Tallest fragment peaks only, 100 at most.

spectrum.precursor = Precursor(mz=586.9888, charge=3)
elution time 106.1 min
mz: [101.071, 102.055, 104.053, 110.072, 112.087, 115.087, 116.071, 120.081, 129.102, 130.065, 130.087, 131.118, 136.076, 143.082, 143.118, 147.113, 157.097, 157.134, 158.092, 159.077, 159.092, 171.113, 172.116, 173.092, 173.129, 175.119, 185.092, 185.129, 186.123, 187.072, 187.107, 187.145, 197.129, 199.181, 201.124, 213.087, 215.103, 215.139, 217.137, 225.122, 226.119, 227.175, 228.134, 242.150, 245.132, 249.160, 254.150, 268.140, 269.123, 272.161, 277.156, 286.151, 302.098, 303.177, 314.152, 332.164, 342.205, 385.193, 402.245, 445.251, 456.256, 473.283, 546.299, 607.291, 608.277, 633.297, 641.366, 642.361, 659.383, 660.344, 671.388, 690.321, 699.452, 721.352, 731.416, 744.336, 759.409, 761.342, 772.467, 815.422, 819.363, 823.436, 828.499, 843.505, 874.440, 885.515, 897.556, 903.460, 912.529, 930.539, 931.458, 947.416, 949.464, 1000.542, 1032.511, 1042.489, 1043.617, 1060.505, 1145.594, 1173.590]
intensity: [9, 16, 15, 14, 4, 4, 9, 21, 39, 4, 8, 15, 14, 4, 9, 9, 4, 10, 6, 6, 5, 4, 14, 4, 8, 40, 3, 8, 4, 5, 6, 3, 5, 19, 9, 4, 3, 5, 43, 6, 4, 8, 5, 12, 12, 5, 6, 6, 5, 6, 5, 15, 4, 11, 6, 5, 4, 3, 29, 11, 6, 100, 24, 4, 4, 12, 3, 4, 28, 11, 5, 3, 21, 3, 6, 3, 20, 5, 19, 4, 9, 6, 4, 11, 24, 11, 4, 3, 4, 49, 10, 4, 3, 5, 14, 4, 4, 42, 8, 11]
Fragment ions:
175.119: y(1) +R
303.177: y(2) +Q
402.245: y(3) +V
473.283: y(4) +A
699.452: y(6) +LI
828.499: y(7) +E
885.515: y(8) +G
1000.542: y(9) +N(deam)
823.436: y(14)^2
242.150: b(2) +LQ
660.344: b(5) +FRD
759.409: b(6) +V
874.440: b(7) +N(deam)
931.458: b(8) +G
1060.505: b(9) +E
1173.590: b(10) +L
158.092: y(1)-NH3
286.151: y(2)-NH3
456.256: y(4)-NH3
225.122: b(2)-NH3
1042.489: b(9)-H2O
731.416: a(6)
1032.511: a(9)
1145.594: a(10)
302.098: internal N(deam)GE
101.071: Imm-Q
102.055: Imm-E
112.087: Imm-R-NH3
120.081: Imm-F
Best candidate: LQFRDVN(deam)GELIAVQR, probability 0.99
Formula: C77H127N23O24; Monoisotopic mass: 1757.9424 Da; Error: +1.2 ppm; Explained intensity: 43%; Bonds covered: 12 of 14; Protein: DNA repair protein RAD50 (RAD50, Q92878); Residues: 84-98; Protein's organism: Homo sapiens; Neutral mass: 1757.945 Da; Residues whose order the peaks leave open: F3-D5

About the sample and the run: The specimen is from Homo sapiens. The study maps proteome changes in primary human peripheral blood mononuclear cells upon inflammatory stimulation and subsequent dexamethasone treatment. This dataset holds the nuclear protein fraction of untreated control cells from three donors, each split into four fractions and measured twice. Recorded for this sample: material: peripheral blood mononuclear cells; treatment: untreated control; extract: nuclear proteins; method: Q Exactive LC-MS/MS. Peptides were produced with trypsin as the protease. Tandem mass spectra were obtained by HCD.